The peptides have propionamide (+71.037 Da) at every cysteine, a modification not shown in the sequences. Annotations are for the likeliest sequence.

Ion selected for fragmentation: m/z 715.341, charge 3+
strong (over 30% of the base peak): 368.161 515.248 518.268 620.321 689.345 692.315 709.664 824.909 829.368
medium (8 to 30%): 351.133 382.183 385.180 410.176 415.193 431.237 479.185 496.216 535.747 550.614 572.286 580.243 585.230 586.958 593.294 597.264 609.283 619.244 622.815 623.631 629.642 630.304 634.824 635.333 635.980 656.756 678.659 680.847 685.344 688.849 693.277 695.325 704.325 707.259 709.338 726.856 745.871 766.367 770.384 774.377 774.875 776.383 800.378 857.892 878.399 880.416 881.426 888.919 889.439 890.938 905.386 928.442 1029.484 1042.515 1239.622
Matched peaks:
431.24 y5+
518.27 y6+
692.32 y7+
829.37 y8+
415.19 y8++
928.44 y9+
1029.48 y10+
515.25 y10++
1239.62 y12+
620.32 y12++
688.85 y13++
745.87 y14++
774.38 y15++
824.91 y16++
888.92 y17++
368.16 b3+
496.22 b4+
597.26 b5+
905.39 b8+
726.86 b13++
880.42 y17-NH3++
351.13 b3-NH3+
479.19 b4-NH3+
580.24 b5-NH3+
709.34 precursor-H2O+++
709.66 precursor-NH3+++
410.18 TGNH internal
689.35 y13++ isotope
774.88 y15++ isotope
Best hit: (-17.03)-QQQQTGNHPITVHCSAGAGR, probability 99%
Mods: cyclisation to pyroglutamate on the N-terminus | Formula: C87H138N32O30S | Matched intensity: 67% | Precursor neutral mass: 2143.001 Da

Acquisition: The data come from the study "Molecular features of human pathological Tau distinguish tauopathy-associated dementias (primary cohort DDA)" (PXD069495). Biological source: Homo sapiens. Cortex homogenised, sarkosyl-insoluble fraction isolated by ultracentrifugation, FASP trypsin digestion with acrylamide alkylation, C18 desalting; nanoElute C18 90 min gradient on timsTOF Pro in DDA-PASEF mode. Sample conditions: material: cerebral cortex; clinical group: Alzheimer disease; extract: sarkosyl-insoluble fraction. The peptides come from proteins digested with trypsin. MS/MS acquired on timsTOF Pro.